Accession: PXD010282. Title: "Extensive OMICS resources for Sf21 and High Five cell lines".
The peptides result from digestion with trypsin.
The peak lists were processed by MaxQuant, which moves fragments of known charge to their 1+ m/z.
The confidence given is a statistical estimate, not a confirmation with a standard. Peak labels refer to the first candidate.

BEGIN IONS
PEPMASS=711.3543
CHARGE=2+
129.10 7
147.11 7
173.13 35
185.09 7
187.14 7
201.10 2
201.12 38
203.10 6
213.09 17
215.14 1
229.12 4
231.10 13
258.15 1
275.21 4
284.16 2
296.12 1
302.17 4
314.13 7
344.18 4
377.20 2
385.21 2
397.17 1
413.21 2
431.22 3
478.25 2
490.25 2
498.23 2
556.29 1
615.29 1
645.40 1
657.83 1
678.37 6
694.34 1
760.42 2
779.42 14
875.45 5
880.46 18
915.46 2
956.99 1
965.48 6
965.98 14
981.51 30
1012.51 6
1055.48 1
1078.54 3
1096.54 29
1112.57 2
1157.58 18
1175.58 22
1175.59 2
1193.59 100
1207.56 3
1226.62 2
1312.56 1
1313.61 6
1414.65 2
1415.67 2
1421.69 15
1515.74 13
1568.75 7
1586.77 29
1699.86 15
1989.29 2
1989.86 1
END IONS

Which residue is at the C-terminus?
K, lysine.

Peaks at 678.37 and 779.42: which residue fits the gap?
Gap: 101.05 | Match: threonine (T) | Residue mass: 101.05

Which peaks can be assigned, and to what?
147.11 y1 +K | 377.20 y3 +TE | 478.25 y4 +T | 678.37 y6 +VT | 779.42 y7 +T | 880.46 y8 +T | 981.51 y9 +T | 1096.54 y10 +D | 1193.59 y11 +P | 229.12 b2 +DL | 129.10 y1-H2O | 258.15 y2-H2O | 1175.58 y11-H2O | 201.12 a2 | 185.09 internal PD-CO | 203.10 internal TT | 213.09 internal PD | 231.10 internal TE | 284.16 internal TTV-H2O | 296.12 internal PDT-H2O | 302.17 internal TTV | 314.13 internal PDT

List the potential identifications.
1) DLPDTTTVTTTEK	secure

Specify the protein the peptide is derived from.
Mucin-5AC (LOC118266742, A0A9R0D0P7, Spodoptera frugiperda), residues 414 to 426 (not unique: other genes encoding it, 2).

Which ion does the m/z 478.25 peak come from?
m/z 478.25 = y4; the last 4 residues (TTEK), charge 1+.